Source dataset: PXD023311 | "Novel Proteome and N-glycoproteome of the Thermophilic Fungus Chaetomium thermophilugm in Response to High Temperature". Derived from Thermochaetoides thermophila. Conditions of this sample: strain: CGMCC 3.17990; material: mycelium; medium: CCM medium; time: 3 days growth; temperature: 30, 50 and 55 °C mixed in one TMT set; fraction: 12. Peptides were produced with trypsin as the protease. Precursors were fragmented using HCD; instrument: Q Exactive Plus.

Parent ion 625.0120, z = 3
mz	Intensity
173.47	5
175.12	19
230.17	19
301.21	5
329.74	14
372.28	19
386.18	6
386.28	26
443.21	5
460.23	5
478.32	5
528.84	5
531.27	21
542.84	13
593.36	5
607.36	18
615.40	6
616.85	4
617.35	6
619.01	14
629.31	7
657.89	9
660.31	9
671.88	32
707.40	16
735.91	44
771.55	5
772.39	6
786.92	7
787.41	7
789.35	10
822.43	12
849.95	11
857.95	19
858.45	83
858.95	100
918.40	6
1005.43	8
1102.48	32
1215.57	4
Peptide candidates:
1. (+229.16)-AK(+229.16)LPSEEEAGPMR [0.99]
Modifications: a TMT 6/10/11-plex tag on the N-terminus and a TMT 6/10/11-plex tag on K2
Monoisotopic mass: 1872.0181 Da
Mass error: -2.1 ppm
Share of listed intensity explained: 56%
Cleavages seen: 11 of 12
Species: Chaetomium thermophilum
Measured neutral mass: 1872.014 Da
Assignments: 175.12 [y1], 230.17 [intact tag], 301.21 [b1], 329.74 [b2 2+], 386.18 [y3-NH3], 386.28 [b3 2+], 443.21 [y4-NH3], 460.23 [y4], 478.32 [b5 2+], 531.27 [y5], 542.84 [b6 2+], 607.36 [b7 2+], 619.01 [parent-H2O 3+], 660.31 [y6], 671.88 [b8 2+], 707.40 [b9 2+], 735.91 [b10 2+], 771.55 [b3], 786.92 [y12 2+], 787.41 [y12 2+ M+1], 789.35 [y7], 849.95 [b12 2+], 918.40 [y8], 1005.43 [y9], 1102.48 [y10], 1215.57 [y11]